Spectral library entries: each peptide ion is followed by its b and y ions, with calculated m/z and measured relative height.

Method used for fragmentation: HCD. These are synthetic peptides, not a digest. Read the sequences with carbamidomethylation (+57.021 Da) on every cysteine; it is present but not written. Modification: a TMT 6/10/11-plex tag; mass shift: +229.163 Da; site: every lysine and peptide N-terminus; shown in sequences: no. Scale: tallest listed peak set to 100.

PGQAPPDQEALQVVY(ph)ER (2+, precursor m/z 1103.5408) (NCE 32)
175.12 | 20 <y1>,
304.16 | 4 <y2>,
384.24 | 7 <b2>,
512.30 | 53 <b3>,
547.19 | 11 <y3>,
583.34 | 100 <b4>,
646.26 | 13 <y4>,
680.39 | 6 <b5>,
745.33 | 10 <y5>,
812.37 | 11 <y13^2+>,
873.39 | 3 <y6>,
892.47 | 40 <b7>,
986.47 | 7 <y7>,
1020.53 | 3 <b8>,
1057.51 | 15 <y8>,
1149.57 | 8 <b9>,
1186.55 | 3 <y9>,
1220.61 | 7 <b10>,
1314.61 | 6 <y10>,
1333.69 | 7 <b11>,
1429.64 | 7 <y11>,
1461.75 | 8 <b12>,
1526.69 | 11 <y12>,
1560.82 | 5 <b13>,
1623.74 | 34 <y13>,
1659.89 | 3 <b14>,
1694.78 | 6 <y14>,
1879.86 | 3 <y16>

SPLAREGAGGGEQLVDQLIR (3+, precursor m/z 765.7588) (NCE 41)
175.12 | 64 <y1>,
288.20 | 12 <y2>,
317.20 | 41 <b1>,
377.74 | 9 <b5^2+>,
401.29 | 8 <y3>,
414.26 | 2 <b2>,
428.77 | 2 <y7^2+>,
442.26 | 3 <b6^2+>,
470.77 | 2 <b7^2+>,
492.80 | 2 <y8^2+>,
506.29 | 3 <b8^2+>,
527.34 | 25 <b3>,
529.35 | 100 <y4>,
534.80 | 4 <b9^2+>,
563.31 | 8 <b10^2+>,
591.83 | 10 <b11^2+>,
598.38 | 16 <b4>,
642.85 | 5 <y12^2+>,
644.37 | 18 <y5>,
656.35 | 34 <b12^2+>,
678.37 | 1 <y13^2+>,
706.88 | 12 <y14^2+>,
720.38 | 60 <b13^2+>,
743.44 | 16 <y6>,
776.92 | 27 <b14^2+>,
826.45 | 8 <b15^2+>,
849.45 | 1 <y16^2+>,
856.53 | 10 <y7>,
883.97 | 33 <b16^2+>,
884.97 | 8 <y17^2+>,
947.99 | 8 <b17^2+>,
984.58 | 7 <y8>,
990.04 | 12 <y19^2+>,
1061.08 | 3 <b19^2+>,
1113.63 | 2 <y9>,
1170.65 | 2 <y10>,
1227.67 | 3 <y11>,
1284.69 | 8 <y12>,
1311.69 | 2 <b12>,
1355.73 | 2 <y13>,
1412.75 | 5 <y14>,
1541.79 | 2 <y15>

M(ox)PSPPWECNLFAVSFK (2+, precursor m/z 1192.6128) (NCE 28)
376.28 | 32 <y1>,
377.21 | 94 <b1>,
474.26 | 4 <b2>,
523.34 | 21 <y2>,
561.29 | 54 <b3>,
610.38 | 62 <y3>,
709.44 | 19 <y4>,
780.48 | 21 <y5>,
912.47 | 100 <y13^2+>,
927.55 | 13 <y6>,
941.48 | 6 <b6>,
1004.51 | 51 <y15^2+>,
1040.63 | 4 <y7>,
1070.52 | 10 <b7>,
1154.68 | 4 <y8>,
1314.71 | 10 <y9>,
1443.75 | 3 <y10>,
1675.78 | 3 <b12>,
1726.88 | 3 <y12>,
1823.94 | 11 <y13>

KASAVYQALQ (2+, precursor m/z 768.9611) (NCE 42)
147.08 | 44 <y1>,
260.16 | 12 <y2>,
458.31 | 100 <b5^2+>,
539.84 | 63 <b6^2+>,
587.43 | 18 <b1>,
603.87 | 58 <b7^2+>,
639.38 | 5 <b8^2+>,
658.47 | 9 <b2>,
745.50 | 17 <b3>,
816.53 | 35 <b4>,
915.60 | 30 <b5>,
1078.67 | 17 <b6>,
1206.72 | 5 <b7>,
1277.76 | 1 <b8>

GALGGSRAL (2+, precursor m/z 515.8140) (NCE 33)
132.10 | 14 <y1>,
203.14 | 21 <y2>,
287.19 | 11 <b1>,
337.20 | 2 <y7^2+>,
358.23 | 20 <b2>,
359.24 | 3 <y3>,
414.75 | 100 <b7^2+>,
446.27 | 1 <y4>,
450.27 | 25 <b8^2+>,
471.31 | 26 <b3>,
528.33 | 13 <b4>,
560.32 | 13 <y6>,
585.36 | 13 <b5>,
672.39 | 8 <b6>,
673.40 | 11 <y7>,
744.44 | 5 <y8>

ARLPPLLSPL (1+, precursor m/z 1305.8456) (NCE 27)
457.31 | 50 <b2>,
570.39 | 100 <b3>,
736.46 | 46 <y7>,
877.58 | 21 <b6>,
990.67 | 25 <b7>,
1077.70 | 54 <b8>

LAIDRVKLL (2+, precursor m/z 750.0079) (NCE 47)
343.25 | 100 <b1>,
399.76 | 8 <b5^2+>,
414.29 | 91 <b2>,
429.31 | 8 <y5^2+>,
527.38 | 32 <b3>,
602.44 | 27 <y3>,
627.92 | 4 <b7^2+>,
642.40 | 60 <b4>,
684.46 | 5 <b8^2+>,
701.51 | 16 <y4>,
798.50 | 12 <b5>,
857.61 | 25 <y5>,
897.57 | 8 <b6>,
972.64 | 2 <y6>,
1085.72 | 2 <y7>,
1156.76 | 11 <y8>

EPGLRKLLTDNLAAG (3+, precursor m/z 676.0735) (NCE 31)
147.08 | 78 <y2>,
218.11 | 33 <y3>,
359.21 | 100 <b1>,
791.49 | 44 <b10^2+>,
834.50 | 56 <y14^2+>,
848.51 | 67 <b11^2+>,
905.05 | 56 <b12^2+>,
940.57 | 56 <b13^2+>

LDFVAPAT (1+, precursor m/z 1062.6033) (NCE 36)
288.16 | 3 <y3>,
343.25 | 10 <b1>,
458.28 | 100 <b2>,
605.35 | 75 <b3>,
704.42 | 41 <b4>,
775.46 | 15 <b5>,
872.51 | 1 <b6>